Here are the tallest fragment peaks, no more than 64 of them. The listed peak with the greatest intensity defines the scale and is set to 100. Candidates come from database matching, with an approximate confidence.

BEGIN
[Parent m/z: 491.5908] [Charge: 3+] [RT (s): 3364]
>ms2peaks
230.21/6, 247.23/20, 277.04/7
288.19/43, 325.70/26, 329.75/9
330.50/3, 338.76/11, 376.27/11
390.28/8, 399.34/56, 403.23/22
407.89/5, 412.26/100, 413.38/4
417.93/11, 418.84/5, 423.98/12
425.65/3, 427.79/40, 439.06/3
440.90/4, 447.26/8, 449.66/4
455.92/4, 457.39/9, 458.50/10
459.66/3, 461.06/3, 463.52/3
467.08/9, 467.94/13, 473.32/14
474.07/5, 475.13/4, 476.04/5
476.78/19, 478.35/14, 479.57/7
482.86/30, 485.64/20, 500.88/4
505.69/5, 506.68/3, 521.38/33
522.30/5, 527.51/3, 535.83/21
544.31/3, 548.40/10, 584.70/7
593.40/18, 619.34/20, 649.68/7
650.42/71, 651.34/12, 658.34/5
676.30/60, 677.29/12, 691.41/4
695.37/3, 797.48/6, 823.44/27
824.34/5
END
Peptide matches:
#1 K[TMT6plex]YEFGESDLR (very likely)
Formula: C63[13C]4H102N15[15N]O21 | Intensity explained: 70% | Source protein: Cytoplasmic dynein 1 heavy chain 1 (DYNC1H1, Q14204) | Position in protein: 4204-4213 | Order not shown by the fragments: K1-Y2, E6-S7, L9-R10
Assignments:
  288.19 y2
  325.70 b3²⁺
  329.75 y6-H2O²⁺
  338.76 y6²⁺
  399.34 b4²⁺
  403.23 y3
  412.26 y7²⁺
  427.79 b5²⁺
  467.94 y8-H2O²⁺
  476.78 y8²⁺
  485.64 precursor-H2O³⁺
  521.38 b2
  522.30 b2 iso1
  535.83 b7²⁺
  593.40 b8²⁺
  619.34 y5
  650.42 b3
  651.34 b3 iso1
  658.34 y6-H2O
  676.30 y6
  677.29 y6 iso1
  797.48 b4
  823.44 y7
  824.34 y7 iso1

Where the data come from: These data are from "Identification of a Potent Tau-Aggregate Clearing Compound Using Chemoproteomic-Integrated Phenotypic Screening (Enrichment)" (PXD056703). Sample: Homo sapiens. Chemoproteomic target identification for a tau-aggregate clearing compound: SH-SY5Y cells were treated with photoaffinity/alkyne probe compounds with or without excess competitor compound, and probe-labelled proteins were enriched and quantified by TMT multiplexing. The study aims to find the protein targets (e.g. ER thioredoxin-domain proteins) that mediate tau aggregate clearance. Sample details: strain: SH-SY5Y; material: cell lysate; extract: streptavidin enrichment of probe-labelled proteins. Protease used: trypsin. Instrument: Orbitrap Fusion Lumos; fragmentation: CID. Fragment m/z values are accurate only to about 0.5.